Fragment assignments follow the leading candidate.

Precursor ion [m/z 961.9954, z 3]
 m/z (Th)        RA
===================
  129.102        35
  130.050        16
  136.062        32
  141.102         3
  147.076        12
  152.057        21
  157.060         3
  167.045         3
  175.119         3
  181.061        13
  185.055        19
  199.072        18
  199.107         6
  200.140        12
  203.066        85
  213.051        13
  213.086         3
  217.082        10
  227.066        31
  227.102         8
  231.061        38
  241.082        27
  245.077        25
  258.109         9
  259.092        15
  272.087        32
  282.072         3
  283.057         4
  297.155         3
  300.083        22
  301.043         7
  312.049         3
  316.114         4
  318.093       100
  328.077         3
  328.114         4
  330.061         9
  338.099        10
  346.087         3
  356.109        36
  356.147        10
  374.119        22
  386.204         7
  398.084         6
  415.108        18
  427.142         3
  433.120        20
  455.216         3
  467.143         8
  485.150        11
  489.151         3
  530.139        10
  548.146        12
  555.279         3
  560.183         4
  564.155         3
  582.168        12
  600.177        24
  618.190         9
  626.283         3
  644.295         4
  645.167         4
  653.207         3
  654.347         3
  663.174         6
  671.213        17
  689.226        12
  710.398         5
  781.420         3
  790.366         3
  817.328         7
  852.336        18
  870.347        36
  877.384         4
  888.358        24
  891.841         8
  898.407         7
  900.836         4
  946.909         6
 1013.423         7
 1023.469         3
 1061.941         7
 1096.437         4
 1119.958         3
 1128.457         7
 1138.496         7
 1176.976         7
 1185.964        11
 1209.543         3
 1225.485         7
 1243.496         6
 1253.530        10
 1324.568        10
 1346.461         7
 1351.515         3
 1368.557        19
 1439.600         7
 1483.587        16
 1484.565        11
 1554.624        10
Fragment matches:
- y2 +S[Phospho]D, 301.04
- b2 +ED, 245.08
- b3 +E, 374.12
- b5 +ED, 618.19
- b6 +A, 689.23
- b7 +K, 817.33
- b8 +A, 888.36
- b11 +PEE, 1243.50
- y2-H3PO4, 203.07
- y3-H3PO4, 318.09
- y4-H3PO4, 433.12
- y5-H3PO4, 548.15
- y6-H3PO4, 663.17
- b2-H2O, 227.07
- b3-H2O, 356.11
- b4-H2O, 485.15
- b5-H2O, 600.18
- b6-H2O, 671.21
- b8-H2O, 870.35
- b10-H2O, 1096.44
- b11-H2O, 1225.49
- b14-H2O++, 790.37
- b16-H3PO4++, 898.41
- b18-H3PO4++, 1013.42
- b20-H3PO4++, 1128.46
- b21-H3PO4++, 1185.96
- a2, 217.08
- internal PE-CO, 199.11
- internal AK, 200.14
- internal PE, 227.10
- internal DD, 231.06
- internal EE-H2O, 241.08
- internal EE, 259.09
- internal EDA, 316.11
- internal DDD, 346.09
- internal PEE, 356.15
- internal DAKA, 386.20
- internal PEEV, 455.22
Peptide candidates:
1) EDEEDAKAPEEVVRES[Phospho]DDDDDDS[Phospho]D	99%
Mods: phosphorylation on S16 and phosphorylation on S23
Molecular formula: C105H160N28O63P2
Error: -0.3 ppm
Matched intensity: 55%
Bond coverage: 8 of 23
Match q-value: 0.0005
Protein's organism: Mus musculus

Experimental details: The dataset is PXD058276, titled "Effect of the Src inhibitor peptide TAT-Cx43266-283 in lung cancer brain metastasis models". Taxonomy: Mus musculus. Experimental condition: extract: phosphopeptides (titanium dioxide enrichment). Enzyme: trypsin. Instrument | Q Exactive.